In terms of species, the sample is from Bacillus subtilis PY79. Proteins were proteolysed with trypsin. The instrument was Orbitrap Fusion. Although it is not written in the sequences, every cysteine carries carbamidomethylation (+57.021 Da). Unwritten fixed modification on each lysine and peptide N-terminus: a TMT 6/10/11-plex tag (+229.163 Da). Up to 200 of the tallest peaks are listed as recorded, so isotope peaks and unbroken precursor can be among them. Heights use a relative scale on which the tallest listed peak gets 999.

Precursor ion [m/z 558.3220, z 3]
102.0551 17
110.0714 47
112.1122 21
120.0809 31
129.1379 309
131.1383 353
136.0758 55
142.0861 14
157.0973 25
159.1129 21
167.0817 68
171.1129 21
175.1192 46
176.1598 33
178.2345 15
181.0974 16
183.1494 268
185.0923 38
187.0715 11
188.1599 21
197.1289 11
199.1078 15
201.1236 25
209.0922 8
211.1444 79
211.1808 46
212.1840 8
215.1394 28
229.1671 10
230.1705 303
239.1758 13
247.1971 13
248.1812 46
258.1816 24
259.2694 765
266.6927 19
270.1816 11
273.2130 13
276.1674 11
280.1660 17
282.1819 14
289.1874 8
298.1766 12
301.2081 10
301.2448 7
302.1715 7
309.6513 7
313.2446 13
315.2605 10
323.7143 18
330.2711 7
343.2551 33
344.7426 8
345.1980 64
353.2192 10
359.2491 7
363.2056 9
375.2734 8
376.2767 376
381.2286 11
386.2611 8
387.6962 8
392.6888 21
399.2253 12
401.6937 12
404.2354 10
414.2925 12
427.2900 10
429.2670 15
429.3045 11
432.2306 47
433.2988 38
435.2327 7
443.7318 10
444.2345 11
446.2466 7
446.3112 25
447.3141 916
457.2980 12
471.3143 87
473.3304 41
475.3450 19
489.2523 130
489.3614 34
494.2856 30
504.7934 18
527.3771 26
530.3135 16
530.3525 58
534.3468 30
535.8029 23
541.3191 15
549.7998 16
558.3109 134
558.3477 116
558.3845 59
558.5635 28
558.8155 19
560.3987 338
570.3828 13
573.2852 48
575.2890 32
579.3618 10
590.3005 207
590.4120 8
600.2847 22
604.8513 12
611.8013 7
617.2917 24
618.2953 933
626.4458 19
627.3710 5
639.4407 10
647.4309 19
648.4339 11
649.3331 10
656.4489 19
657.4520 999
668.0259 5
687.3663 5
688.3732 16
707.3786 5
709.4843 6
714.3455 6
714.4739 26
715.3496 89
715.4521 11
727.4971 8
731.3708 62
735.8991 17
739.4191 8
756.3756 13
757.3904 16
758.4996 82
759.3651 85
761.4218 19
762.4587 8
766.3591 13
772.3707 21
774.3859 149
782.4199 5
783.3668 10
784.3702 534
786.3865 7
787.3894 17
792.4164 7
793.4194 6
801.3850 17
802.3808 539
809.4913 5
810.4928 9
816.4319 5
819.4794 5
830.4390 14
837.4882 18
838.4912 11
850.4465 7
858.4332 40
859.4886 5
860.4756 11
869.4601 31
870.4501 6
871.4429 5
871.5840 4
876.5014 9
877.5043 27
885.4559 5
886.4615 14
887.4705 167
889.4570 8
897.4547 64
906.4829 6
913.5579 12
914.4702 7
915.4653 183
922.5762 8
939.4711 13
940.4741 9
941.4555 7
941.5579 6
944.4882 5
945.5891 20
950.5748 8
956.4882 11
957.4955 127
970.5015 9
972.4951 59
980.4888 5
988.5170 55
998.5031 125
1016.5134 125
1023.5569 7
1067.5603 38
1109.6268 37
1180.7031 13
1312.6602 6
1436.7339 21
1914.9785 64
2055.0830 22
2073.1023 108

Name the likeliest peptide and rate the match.
DSGEPSLTPIAK
Confidence: 99%

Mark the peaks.
102.0551 [immonium E] | 129.1379 [tag reporter] | 131.1383 [tag reporter] | 157.0973 [internal-PS-CO] | 167.0817 [internal-PS-H2O] | 171.1129 [internal-TP-CO] | 181.0974 [internal-TP-H2O] | 183.1494 [internal-PI-CO] | 185.0923 [internal-PS] | 187.0715 [internal-GE] | 197.1289 [internal-LT-H2O] | 199.1078 [internal-TP] | 201.1236 [internal-SL] | 211.1444 [internal-PI] | 215.1394 [internal-LT] | 230.1705 [intact tag] | 280.1660 [internal-PSL-H2O] | 282.1819 [internal-PIA] | 298.1766 [internal-PSL] | 302.1715 [internal-SLT] | 345.1980 [b1] | 359.2491 [y1-NH3] | 376.2767 [y1] | 399.2253 [internal-PSLT] | 404.2354 [a2] | 427.2900 [y6-H2O 2+] | 429.3045 [y2-H2O] | 432.2306 [b2] | 447.3141 [y2] | 489.2523 [b3] | 560.3987 [y3] | 590.3005 [a4] | 600.2847 [b4-H2O] | 618.2953 [b4] | 639.4407 [y4-H2O] | 657.4520 [y4] | 715.3496 [b5] | 758.4996 [y5] | 774.3859 [a6] | 784.3702 [b6-H2O] | 802.3808 [b6] | 871.5840 [y6] | 887.4705 [a7] | 897.4547 [b7-H2O] | 915.4653 [b7] | 988.5170 [a8] | 998.5031 [b8-H2O] | 1016.5134 [b8]

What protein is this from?
Uncharacterized protein YphB (yphB, P50742), residues 235 to 246.

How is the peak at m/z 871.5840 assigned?
m/z 871.5840: y6, the last 6 residues (LTPIAK), charge 1+.

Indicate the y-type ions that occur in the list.
y1, y2, y3, y4, y5 and y6.

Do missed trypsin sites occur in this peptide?
No missed cleavages.